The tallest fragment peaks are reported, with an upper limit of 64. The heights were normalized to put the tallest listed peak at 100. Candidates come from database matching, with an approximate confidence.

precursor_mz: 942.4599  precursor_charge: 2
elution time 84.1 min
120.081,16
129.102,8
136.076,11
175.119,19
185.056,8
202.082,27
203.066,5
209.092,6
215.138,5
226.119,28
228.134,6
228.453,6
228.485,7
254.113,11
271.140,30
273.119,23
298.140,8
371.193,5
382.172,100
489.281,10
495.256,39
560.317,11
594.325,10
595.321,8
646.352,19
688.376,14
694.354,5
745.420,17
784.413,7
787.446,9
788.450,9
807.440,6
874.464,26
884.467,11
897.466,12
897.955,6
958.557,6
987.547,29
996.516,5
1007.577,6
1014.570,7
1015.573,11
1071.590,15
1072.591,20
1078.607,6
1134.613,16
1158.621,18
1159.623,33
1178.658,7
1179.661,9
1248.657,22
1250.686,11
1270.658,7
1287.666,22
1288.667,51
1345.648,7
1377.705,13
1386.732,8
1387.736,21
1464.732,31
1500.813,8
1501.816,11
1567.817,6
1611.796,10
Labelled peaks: 175.12 is y1, 646.35 is y6, 745.42 is y7, 874.46 is y8, 987.55 is y9, 1134.61 is y10, 1248.66 is y11, 1377.71 is y12, 1464.73 is y13, 1611.80 is y14, 202.08 is b2, 273.12 is b3, 185.06 is b2-NH3, 120.08 is imm(F)
Matches:
1. SNAFSENFLEVSAEIAR, 99%
Theoretical neutral mass: 1882.9061 Da
Explained intensity: 29%
Bonds covered: 11 of 16
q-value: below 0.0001
Neutral mass: 1882.905 Da
Order taken from the database: S1-N2, S12-A16

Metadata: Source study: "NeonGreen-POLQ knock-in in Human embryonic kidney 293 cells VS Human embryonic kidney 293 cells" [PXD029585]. Organism: Homo sapiens. Recorded for this sample: strain: HEK-293T; material: nuclear extract; extract: mNeonGreen-Trap immunoprecipitation. Proteins were proteolysed with trypsin. Tandem mass spectra were obtained on Orbitrap Exploris 480 by means of HCD fragmentation.